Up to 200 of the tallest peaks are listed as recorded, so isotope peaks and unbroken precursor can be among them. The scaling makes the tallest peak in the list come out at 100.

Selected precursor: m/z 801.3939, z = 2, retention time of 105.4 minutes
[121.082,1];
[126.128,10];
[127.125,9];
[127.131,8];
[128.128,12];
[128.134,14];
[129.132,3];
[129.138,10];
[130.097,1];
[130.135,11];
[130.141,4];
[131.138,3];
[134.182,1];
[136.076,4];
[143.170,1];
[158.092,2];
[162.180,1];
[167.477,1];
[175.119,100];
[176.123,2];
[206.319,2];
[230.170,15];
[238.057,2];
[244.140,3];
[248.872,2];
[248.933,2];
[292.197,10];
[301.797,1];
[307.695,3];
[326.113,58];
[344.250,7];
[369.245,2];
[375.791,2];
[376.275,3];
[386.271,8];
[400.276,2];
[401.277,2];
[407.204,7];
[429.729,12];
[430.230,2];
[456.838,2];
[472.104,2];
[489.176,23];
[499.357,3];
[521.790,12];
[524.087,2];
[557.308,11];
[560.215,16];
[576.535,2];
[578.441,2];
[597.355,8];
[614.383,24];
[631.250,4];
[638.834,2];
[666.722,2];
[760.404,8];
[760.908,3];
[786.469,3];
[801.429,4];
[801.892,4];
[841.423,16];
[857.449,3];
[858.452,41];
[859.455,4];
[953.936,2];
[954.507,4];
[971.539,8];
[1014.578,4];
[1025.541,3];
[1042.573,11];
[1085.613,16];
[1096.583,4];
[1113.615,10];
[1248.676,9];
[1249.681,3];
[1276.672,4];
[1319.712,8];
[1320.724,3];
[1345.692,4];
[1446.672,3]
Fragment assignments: 175.119 -> y1 +R; 326.113 -> y2 +C(triox); 489.176 -> y3 +Y; 560.215 -> y4 +A; 631.250 -> y5 +A; 386.271 -> b1 +(tmt)-R; 499.357 -> b2 +L; 614.383 -> b3 +D; 858.452 -> b5 +ED; 429.729 -> b5^2+; 971.539 -> b6 +L; 1042.573 -> b7 +A; 521.790 -> b7^2+; 1113.615 -> b8 +A; 557.308 -> b8^2+; 1276.672 -> b9 +Y; 638.834 -> b9^2+; 158.092 -> y1-NH3; 597.355 -> b3-NH3; 841.423 -> b5-NH3; 954.507 -> b6-NH3; 1025.541 -> b7-NH3; 1096.583 -> b8-NH3; 1014.578 -> a7; 1085.613 -> a8; 1248.676 -> a9; 136.076 -> imm(Y); 230.170 -> whole tag; 126.128 -> tag reporter; 127.125 -> tag reporter; 127.131 -> tag reporter; 128.128 -> tag reporter; 128.134 -> tag reporter; 129.132 -> tag reporter; 129.138 -> tag reporter; 130.135 -> tag reporter; 130.141 -> tag reporter; 131.138 -> tag reporter; 176.123 -> y1 M+1; 430.230 -> b5^2+ M+1; 859.455 -> b5 M+1; 1249.681 -> a9 M+1
Match: (tmt)-RLDEDLAAYC(triox)R
Confidence: 0.90
Alternatives: nothing close
Modified residues: a TMT 6/10/11-plex tag on the N-terminus and trioxidation on C10
Theoretical neutral mass: 1600.7718 Da
Explained intensity: 82%
Bond coverage: 9 of 10
Source protein: 2',3'-cyclic-nucleotide 3'-phosphodiesterase (CNP, P09543)
Location: 102-112
Species: Homo sapiens
Order not fixed by the main ion series: E4-D5

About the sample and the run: Organism: Homo sapiens. Cryo-pulverized tissue lysed in 8 M urea, reduced, alkylated, LysC/trypsin digested, TMT 10-plex labelled, high-pH reversed-phase fractionated (24 fractions), nanoLC C18 50 cm, 180 min gradient, Q Exactive DDA HCD. Enzymatic digestion was performed using trypsin. Instrument: Q Exactive (fragmentation by HCD).